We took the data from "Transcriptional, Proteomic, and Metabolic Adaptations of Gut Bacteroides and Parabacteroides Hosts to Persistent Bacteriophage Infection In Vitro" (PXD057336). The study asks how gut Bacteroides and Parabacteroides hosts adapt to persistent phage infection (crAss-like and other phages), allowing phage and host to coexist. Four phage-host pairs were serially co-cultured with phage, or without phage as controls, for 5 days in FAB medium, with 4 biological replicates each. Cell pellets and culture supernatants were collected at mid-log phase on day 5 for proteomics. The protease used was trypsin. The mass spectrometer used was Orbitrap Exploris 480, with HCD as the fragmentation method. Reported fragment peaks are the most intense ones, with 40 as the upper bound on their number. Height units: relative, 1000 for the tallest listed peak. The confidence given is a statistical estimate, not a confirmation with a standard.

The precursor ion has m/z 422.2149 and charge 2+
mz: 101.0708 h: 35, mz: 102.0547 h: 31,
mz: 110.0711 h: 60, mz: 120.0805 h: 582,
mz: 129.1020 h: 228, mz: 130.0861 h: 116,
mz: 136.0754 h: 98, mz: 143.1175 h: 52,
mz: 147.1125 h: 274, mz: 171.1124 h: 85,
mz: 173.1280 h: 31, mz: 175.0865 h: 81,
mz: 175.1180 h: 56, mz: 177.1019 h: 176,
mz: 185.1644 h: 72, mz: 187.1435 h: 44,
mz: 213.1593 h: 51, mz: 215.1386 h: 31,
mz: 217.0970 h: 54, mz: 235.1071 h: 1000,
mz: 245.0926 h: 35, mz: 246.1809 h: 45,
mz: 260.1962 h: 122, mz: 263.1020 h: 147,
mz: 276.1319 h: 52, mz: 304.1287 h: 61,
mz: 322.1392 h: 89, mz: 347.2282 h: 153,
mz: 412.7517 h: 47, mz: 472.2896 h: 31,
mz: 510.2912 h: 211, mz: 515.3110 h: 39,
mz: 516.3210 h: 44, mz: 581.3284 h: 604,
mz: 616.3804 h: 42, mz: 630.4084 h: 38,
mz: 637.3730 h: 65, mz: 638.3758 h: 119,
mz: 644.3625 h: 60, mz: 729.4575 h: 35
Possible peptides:
1) DFAYSLK 0.99
Elemental formula: C40H58N8O12; Error: -2.6 ppm; Explained intensity: 72%; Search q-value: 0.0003; Order not shown by the fragments: D1-F2
Ions assigned: 120.0805 immonium F, 129.1020 y1-H2O, 130.0861 y1-NH3, 136.0754 immonium Y, 147.1125 y1, 235.1071 a2, 245.0926 b2-H2O, 260.1962 y2, 263.1020 b2, 304.1287 int. AYS-H2O, 322.1392 int. AYS, 347.2282 y3, 510.2912 y4, 581.3284 y5